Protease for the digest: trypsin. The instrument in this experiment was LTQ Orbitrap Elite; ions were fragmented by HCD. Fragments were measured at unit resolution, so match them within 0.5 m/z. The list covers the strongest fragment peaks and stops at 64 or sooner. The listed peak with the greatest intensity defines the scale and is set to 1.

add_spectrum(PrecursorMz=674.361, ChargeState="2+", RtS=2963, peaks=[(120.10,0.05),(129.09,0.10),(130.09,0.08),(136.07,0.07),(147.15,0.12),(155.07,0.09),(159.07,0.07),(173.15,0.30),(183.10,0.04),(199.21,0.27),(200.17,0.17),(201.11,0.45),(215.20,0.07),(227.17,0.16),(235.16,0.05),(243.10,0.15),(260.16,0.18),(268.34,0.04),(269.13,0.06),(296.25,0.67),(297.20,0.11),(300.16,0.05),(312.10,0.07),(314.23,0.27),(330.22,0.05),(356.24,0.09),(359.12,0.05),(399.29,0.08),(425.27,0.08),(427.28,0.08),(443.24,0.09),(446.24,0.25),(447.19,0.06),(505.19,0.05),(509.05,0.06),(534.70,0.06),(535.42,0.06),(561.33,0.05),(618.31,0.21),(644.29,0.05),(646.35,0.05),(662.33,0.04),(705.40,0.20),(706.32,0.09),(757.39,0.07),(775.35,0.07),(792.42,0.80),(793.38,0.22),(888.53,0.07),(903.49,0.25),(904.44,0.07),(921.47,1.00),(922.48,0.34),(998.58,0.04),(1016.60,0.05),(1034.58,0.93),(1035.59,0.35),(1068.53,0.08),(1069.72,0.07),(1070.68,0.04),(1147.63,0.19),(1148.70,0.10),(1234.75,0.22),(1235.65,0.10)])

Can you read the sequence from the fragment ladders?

The precursor appears at m/z 674.361 with charge 2+; its neutral mass is 1346.707 Da.

y ions: C-terminus first, starting mass water plus a proton (19.018):
y1 147.15: +128.13 = K/Q
y2 260.16: +113.01 = L/I
y3 446.24: +186.08 = W
y4 561.33: +115.09 = D
y5 618.31: +56.98 = G
y6 705.40: +87.09 = S
y7 792.42: +87.02 = S
y8 921.47: +129.05 = E
y9 1034.58: +113.11 = L/I
y10 1147.63: +113.05 = L/I
y11 1234.75: +87.12 = S
Delta (MH+ - last y): 112.96 = L/I

b ladder (N-terminus first), start = proton (1.007):
b2 201.11: +200.10 = a gap that could be A + E, or C + P, or L/I + S, or T + V
b3 314.23: +113.12 = L/I
b4 427.28: +113.05 = L/I

Peptide match LSILESSGDWLK; calc. mass 1346.708 Da. Caveat: nothing in these steps tells L from I or K from Q.

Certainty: 99%
Fragment ions:
y(1)-18	129.09
y(1)	147.15
Imm-W	159.07
a(2)	173.15
b(2)-18	183.10
b(2)	201.11
y(2)-17	243.10
y(2)	260.16
b(3)-18	296.25
b(3)	314.23
a(4)	399.29
b(4)	427.28
y(3)	446.24
y(3) M+1	447.19
y(4)	561.33
y(5)	618.31
y(6)	705.40
y(6) M+1	706.32
y(7)-17	775.35
y(7)	792.42
y(7) M+1	793.38
y(8)-18	903.49
y(8)	921.47
y(8) M+1	922.48
y(9)-18	1016.60
y(9)	1034.58
y(9) M+1	1035.59
y(10)	1147.63
y(10) M+1	1148.70
y(11)	1234.75
y(11) M+1	1235.65